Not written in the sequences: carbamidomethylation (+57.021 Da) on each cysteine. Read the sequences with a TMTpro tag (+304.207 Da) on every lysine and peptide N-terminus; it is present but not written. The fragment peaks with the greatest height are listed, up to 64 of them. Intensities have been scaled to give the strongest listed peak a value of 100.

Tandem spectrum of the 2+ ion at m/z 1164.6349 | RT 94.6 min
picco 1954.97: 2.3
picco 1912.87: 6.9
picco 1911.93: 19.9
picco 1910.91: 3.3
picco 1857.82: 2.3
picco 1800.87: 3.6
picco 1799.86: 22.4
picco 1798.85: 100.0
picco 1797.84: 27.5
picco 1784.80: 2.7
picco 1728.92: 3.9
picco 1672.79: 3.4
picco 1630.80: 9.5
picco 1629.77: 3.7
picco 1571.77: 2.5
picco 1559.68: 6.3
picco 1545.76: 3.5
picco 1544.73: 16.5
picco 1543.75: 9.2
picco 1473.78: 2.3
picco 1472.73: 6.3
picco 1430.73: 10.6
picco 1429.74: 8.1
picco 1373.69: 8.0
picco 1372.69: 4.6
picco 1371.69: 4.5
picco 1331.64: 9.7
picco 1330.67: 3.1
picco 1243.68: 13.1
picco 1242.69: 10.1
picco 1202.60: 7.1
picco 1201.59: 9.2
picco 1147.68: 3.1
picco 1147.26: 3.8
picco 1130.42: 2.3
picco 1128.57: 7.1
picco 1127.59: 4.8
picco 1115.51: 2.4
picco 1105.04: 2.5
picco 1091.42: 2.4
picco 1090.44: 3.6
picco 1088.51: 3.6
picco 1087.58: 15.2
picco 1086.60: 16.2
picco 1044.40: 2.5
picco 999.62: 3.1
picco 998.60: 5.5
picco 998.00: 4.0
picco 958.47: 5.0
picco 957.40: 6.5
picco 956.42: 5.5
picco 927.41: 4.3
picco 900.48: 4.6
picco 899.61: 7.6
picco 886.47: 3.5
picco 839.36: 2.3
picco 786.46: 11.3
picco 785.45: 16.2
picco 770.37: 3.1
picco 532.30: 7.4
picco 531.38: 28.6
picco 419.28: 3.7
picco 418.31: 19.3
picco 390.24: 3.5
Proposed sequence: LLPAAEVEDEGDLALLEAR
Assignment confidence: 99%
Mass error: +0.3 ppm | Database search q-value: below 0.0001 | From protein: Segregation and condensation protein A (KY5_1670c, A0A291Q578) | Position in protein: 123-141 | Species: Streptomyces formicae | Measured neutral mass: 2327.255 Da
Peak assignments: 390.24: a1, 418.31: b1, 419.28: b1 13C, 531.38: b2, 532.30: b2 13C, 770.37: b5, 785.45: y7, 900.48: y8, 957.40: y9, 958.47: y9 13C, 998.60: b7, 999.62: b7 13C, 1086.60: y10, 1127.59: b8, 1201.59: y11, 1202.60: y11 13C, 1242.69: b9, 1330.67: y12, 1371.69: b10, 1372.69: b10 13C, 1429.74: y13, 1543.75: b12, 1629.77: y15, 1797.84: y17, 1910.91: y18

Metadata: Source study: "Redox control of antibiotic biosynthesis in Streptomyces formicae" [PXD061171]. Derived from Streptomyces formicae. Sample conditions: material: whole-cell biomass; medium: SFM agar; time: 5 days growth. Proteins were cut into peptides with trypsin. Acquisition details: instrument Orbitrap Eclipse, fragmentation CID. Fragment masses are of low resolution, good to about 0.5 m/z.